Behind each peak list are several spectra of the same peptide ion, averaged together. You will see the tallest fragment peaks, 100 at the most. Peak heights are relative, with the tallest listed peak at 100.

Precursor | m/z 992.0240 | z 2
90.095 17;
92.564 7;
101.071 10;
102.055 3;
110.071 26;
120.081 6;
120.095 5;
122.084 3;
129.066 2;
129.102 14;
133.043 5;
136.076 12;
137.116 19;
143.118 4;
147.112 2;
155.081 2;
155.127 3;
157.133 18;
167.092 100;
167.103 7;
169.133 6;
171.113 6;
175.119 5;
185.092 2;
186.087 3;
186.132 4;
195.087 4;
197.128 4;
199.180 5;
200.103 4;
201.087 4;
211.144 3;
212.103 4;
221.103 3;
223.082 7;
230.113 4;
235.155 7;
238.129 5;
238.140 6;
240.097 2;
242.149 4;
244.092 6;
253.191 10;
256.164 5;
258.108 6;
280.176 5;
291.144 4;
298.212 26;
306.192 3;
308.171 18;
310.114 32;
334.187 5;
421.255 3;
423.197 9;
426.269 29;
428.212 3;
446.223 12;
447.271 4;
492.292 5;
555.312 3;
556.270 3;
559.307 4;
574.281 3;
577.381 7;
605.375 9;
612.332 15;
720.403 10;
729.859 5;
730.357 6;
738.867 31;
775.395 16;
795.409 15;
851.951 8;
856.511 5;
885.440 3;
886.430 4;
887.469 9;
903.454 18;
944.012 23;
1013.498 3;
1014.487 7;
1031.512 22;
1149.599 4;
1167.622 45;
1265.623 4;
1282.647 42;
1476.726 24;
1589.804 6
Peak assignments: 298.212 = b(3) +IAI, 605.375 = b(5) +IH(cam), 720.403 = b(6) +D, 775.395 = b(13)-H2O 2+, 157.133 = a(2), 577.381 = a(5), 101.071 = Q immonium, 102.055 = E immonium, 110.071 = H immonium, 136.076 = Y immonium
Candidate peptides:
1. IAIIH(cam)DK(cam)QQYGEGLAR(cam) (0.40)
2. IAIIH(cam)DKQQYGE(cam)GLAR(cam) (0.10)
3. (cam)-IAIIHDK(cam)QQYGEGLAR(cam) (0.05)
4. another sequence or form (0.45)

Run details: The specimen is from Escherichia coli. Fragmentation type: HCD.